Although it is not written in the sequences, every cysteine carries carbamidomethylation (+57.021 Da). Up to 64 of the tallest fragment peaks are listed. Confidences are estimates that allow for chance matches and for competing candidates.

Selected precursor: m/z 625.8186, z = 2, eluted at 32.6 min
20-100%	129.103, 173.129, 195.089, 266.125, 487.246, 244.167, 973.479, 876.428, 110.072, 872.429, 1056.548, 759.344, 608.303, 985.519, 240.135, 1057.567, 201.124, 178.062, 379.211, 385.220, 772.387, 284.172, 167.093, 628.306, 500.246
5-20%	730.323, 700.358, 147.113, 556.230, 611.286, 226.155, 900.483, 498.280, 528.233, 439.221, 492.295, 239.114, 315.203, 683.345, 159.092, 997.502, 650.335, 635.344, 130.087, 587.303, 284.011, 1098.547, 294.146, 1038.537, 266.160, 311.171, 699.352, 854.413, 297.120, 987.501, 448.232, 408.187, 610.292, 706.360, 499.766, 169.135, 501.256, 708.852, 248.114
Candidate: GHALLMQDTHK, very high, 99%
PTMs: none; Elemental formula: C53H87N17O16S; Monoisotopic mass: 1249.6237 Da; Mass error: -0.9 ppm; Intensity explained: 45%; Bond coverage: 9 of 10; Taxon: Homo sapiens; Precursor neutral mass: 1249.623 Da
Identified fragments:
- 129.103: y1-H2O
- 195.089: b2
- 266.125: b3
- 110.072: H immonium
- 872.429: y7
- 1056.548: y9
- 759.344: y6
- 985.519: y8
- 379.211: b4
- 385.220: y3
- 284.172: y2
- 167.093: a2
- 628.306: y5
- 500.246: y4
- 147.113: y1
- 611.286: y5-NH3
- 492.295: b5
- 130.087: y1-NH3
- 1038.537: y9-H2O
- 266.160: y2-H2O
- 854.413: y7-H2O
- 610.292: y5-H2O
- 248.114: b3-H2O

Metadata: The biological source of the sample is Homo sapiens. These are HCD spectra.